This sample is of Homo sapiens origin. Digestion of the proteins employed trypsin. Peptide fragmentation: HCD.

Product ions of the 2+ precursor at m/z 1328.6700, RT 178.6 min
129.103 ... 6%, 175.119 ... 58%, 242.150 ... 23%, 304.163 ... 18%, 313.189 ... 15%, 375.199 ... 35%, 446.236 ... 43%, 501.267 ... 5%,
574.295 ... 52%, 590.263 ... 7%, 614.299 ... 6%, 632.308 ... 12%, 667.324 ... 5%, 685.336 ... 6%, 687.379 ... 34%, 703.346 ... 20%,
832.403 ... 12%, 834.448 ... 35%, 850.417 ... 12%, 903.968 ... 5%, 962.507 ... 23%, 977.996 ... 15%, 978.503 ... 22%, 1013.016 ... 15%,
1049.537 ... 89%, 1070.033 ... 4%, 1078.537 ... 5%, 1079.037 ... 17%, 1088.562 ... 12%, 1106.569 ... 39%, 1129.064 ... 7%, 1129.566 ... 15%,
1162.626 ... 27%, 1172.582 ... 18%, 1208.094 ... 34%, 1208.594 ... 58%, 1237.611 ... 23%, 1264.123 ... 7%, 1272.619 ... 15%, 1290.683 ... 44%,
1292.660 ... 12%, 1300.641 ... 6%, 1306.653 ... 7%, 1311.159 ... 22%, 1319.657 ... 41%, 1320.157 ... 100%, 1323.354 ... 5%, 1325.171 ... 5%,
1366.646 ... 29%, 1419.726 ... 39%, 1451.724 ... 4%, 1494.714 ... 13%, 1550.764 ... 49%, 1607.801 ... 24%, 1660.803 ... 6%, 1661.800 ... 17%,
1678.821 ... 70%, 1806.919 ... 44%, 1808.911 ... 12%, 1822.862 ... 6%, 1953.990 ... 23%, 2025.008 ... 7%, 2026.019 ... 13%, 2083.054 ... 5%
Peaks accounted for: 175.119 y1; 242.150 b2; 304.163 y2; 313.189 b3; 375.199 y3; 446.236 y4; 501.267 b5; 574.295 y5; 614.299 b6-H2O; 632.308 b6; 685.336 b7-H2O; 687.379 y6; 703.346 b7; 832.403 b8-H2O; 834.448 y7; 850.417 b8; 903.968 y15^2; 962.507 y8; 978.503 b9; 1013.016 y17^2; 1049.537 y9; 1070.033 y18-NH3^2; 1078.537 y18^2; 1088.562 b10-H2O; 1106.569 b10; 1129.064 y19^2; 1129.566 y19^2 13C; 1162.626 y10; 1172.582 y20^2; 1208.094 y21^2; 1208.594 y21^2 13C; 1237.611 b11; 1290.683 y11; 1319.657 parent-H2O^2; 1320.157 parent-NH3^2; 1366.646 b12; 1419.726 y12; 1494.714 b13; 1550.764 y13; 1607.801 b14; 1660.803 y14-H2O; 1661.800 y14-NH3; 1678.821 y14; 1806.919 y15; 1953.990 y16; 2025.008 y17; 2026.019 y17 13C; 2083.054 b18
Call: IQASTMAFKQMEQISQFLQAAER
Confidence: 99%
Modifications: none
Formula: C115H186N32O36S2
Calculated mass: 2655.3149 Da
Precursor mass error: +4.0 ppm
Measured neutral mass: 2655.325 Da